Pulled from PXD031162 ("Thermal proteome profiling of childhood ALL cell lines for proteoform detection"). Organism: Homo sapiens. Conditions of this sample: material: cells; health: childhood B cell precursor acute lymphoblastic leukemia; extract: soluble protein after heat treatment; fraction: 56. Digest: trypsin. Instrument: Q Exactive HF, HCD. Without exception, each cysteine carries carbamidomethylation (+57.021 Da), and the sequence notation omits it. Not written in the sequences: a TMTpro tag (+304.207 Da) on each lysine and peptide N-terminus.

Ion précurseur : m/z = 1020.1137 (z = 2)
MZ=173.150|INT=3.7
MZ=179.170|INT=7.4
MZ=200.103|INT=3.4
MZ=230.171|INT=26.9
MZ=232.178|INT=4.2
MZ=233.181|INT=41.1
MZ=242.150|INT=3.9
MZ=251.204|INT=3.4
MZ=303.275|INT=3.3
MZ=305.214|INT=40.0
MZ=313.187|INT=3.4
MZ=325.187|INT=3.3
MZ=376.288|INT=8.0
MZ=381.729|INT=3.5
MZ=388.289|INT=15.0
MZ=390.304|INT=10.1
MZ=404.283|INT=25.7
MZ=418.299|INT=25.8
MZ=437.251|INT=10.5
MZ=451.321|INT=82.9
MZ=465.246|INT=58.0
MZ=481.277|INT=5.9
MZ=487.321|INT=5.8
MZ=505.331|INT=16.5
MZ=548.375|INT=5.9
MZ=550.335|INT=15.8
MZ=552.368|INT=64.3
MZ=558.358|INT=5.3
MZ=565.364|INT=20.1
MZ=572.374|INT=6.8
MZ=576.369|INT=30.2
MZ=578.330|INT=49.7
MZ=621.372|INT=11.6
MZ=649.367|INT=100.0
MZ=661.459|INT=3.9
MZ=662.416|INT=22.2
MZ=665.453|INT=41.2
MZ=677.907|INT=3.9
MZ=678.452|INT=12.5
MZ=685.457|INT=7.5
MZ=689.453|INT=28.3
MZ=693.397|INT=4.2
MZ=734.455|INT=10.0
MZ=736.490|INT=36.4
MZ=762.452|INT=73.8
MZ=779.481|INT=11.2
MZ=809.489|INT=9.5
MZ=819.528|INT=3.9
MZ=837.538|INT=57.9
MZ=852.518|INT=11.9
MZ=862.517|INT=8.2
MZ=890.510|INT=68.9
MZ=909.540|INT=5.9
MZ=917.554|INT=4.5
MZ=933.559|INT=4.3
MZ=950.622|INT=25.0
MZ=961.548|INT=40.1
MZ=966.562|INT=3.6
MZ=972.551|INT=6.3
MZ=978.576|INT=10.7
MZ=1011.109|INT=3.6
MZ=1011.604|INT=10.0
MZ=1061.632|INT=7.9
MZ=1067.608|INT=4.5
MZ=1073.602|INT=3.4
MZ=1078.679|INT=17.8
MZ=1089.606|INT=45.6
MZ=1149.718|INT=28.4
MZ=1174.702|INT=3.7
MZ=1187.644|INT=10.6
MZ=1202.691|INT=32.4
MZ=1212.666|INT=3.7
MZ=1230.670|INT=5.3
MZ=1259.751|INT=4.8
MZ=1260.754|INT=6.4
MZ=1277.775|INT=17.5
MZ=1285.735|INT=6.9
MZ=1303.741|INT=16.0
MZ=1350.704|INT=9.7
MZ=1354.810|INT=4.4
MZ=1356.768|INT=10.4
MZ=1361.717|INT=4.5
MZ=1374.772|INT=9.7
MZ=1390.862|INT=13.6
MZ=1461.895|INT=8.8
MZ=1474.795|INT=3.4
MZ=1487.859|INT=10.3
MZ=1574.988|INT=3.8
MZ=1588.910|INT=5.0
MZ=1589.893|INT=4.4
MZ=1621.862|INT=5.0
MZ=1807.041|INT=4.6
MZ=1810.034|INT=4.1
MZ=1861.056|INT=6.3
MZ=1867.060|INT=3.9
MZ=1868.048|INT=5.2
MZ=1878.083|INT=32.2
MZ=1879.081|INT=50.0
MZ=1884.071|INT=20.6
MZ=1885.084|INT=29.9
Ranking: {"CLALQAQITALTK": 0.99}
Mods: only the fixed ones
Molecular formula: C78[13C]14H161N19[15N]4O25S
Calculated mass: 2038.2106 Da
Error: +1.1 ppm
Share of listed intensity explained: 63%
Bonds covered: 12 of 12
Protein match: FK506-binding protein 15 (FKBP15, Q5T1M5)
Taxon: Homo sapiens
Residues whose order the peaks leave open: none
Peak assignments:
* 451.32 = y1 +K
* 552.37 = y2 +T
* 665.45 = y3 +L
* 736.49 = y4 +A
* 837.54 = y5 +T
* 950.62 = y6 +I
* 1078.68 = y7 +Q
* 1149.72 = y8 +A
* 1277.78 = y9 +Q
* 1390.86 = y10 +L
* 1461.90 = y11 +A
* 1574.99 = y12 +L
* 465.25 = b1 +C
* 578.33 = b2 +L
* 649.37 = b3 +A
* 762.45 = b4 +L
* 890.51 = b5 +Q
* 961.55 = b6 +A
* 1089.61 = b7 +Q
* 1202.69 = b8 +I
* 1303.74 = b9 +T
* 1374.77 = b10 +A
* 1487.86 = b11 +L
* 1588.91 = b12 +T
* 819.53 = y5-H2O
* 1260.75 = y9-NH3
* 779.48 = y12-NH3++
* 1285.74 = b9-H2O
* 1356.77 = b10-H2O
* 437.25 = a1
* 550.34 = a2
* 621.37 = a3
* 734.46 = a4
* 862.52 = a5
* 933.56 = a6
* 1174.70 = a8
* 1011.11 = parent-H2O++
* 1011.60 = parent-NH3++
* 200.10 = int(QA)
* 242.15 = int(LQ)
* 313.19 = int(ALQ)
* 305.21 = whole tag